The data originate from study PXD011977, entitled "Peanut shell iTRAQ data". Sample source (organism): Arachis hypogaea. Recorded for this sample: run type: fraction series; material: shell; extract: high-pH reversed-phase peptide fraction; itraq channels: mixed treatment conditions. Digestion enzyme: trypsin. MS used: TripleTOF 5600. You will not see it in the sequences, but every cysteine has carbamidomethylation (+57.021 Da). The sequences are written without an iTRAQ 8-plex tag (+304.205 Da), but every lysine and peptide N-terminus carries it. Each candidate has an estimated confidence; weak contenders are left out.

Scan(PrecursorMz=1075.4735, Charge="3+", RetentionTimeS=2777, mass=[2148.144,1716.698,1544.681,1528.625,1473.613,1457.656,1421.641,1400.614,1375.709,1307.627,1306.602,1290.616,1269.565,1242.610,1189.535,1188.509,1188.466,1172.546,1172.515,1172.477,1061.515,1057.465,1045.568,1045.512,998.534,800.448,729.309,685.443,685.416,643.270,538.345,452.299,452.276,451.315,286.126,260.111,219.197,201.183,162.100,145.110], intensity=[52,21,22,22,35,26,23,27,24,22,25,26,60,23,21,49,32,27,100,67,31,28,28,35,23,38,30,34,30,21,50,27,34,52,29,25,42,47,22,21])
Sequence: FGGMGMGDDPMGAMGAMGGMGGM(+15.99)DFSK
Posterior probability: 35%
Alternatives: FGGMGMGDDPMGAM(+15.99)GAMGGMGGMDFSK, probability 25%; FGGMGMGDDPMGAMGAMGGM(+15.99)GGMDFSK, probability 25%; FGGMGMGDDPMGAMGAM(+15.99)GGMGGMDFSK, probability 10%
The doubt is over which residue is modified.
Neutral mass: 3223.399 Da
Marked peaks for the first candidate: [(1172.515, "b(9)"), (1269.565, "b(10)"), (451.315, "y(1)"), (538.345, "y(2)"), (800.448, "y(4)"), (452.276, "b(1)"), (1061.515, "y(7)"), (685.416, "y(3)"), (1057.465, "b(8)"), (1400.614, "b(11)"), (1306.602, "y(10)"), (1528.625, "b(13)"), (1716.698, "b(15)")]